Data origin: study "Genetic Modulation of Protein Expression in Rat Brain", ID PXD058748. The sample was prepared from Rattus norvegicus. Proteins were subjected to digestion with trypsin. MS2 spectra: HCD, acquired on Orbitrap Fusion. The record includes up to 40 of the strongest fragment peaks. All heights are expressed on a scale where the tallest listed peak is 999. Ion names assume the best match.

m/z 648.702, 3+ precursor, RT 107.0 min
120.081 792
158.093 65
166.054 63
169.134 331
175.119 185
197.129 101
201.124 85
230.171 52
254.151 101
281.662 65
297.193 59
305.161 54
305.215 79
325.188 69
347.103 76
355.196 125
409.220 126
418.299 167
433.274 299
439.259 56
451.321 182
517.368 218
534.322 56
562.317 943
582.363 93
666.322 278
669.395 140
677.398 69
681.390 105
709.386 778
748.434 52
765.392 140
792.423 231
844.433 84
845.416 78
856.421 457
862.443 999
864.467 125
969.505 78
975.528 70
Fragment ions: 451.321 = y1; 582.363 = y2; 669.395 = y3; 418.299 = b1; 517.368 = b2; 677.398 = b3; 748.434 = b4; 305.215 = tag ion
Matches: {"[+304.2071]-LVC[+57.0215]ADIADISMK[+304.2071]": "highly likely"}
Molecular formula: C72[13C]14H148N16[15N]4O25S2; Share of listed intensity explained: 12%; Cleavages seen: 7 of 11; Taxon: Rattus norvegicus; Precursor neutral mass: 1943.084 Da; Order not fixed by the main ion series: D5-I9